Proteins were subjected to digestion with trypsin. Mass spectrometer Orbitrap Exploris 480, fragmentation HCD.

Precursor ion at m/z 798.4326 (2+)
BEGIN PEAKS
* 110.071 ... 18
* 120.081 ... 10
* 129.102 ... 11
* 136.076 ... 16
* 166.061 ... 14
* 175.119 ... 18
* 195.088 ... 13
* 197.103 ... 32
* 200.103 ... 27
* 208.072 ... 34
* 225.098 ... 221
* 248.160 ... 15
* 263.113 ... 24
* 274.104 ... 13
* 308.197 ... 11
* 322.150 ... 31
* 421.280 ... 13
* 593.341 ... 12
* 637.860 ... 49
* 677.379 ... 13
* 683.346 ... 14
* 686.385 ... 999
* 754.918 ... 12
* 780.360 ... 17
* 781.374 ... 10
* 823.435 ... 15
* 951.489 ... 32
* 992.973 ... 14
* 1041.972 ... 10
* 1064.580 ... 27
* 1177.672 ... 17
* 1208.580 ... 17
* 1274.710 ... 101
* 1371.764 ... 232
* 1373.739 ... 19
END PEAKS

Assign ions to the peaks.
{"110.071": "H immonium", "120.081": "F immonium", "175.119": "y1", "197.103": "a2", "225.098": "b2", "308.197": "int(PPL)", "322.150": "b3", "421.280": "int(PPLL)", "593.341": "y5", "637.860": "y11(2+)", "677.379": "y12-H2O(2+)", "686.385": "y12(2+)", "754.918": "y13(2+)", "823.435": "y7", "951.489": "y8", "1064.580": "y9", "1274.710": "y11", "1371.764": "y12"}

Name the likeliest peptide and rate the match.
1. SHPPLLQTEITGFR (0.99)

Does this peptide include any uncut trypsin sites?
It has none.

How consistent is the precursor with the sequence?
The computed m/z is 798.4306; the error is therefore +2.4 ppm.

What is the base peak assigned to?
m/z 686.385 is due to y12(2+), that is, the last 12 residues (PPLLQTEITGFR), charge 2+.

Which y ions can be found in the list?
y1, y5, y7, y8, y9, y11, y12 and y13.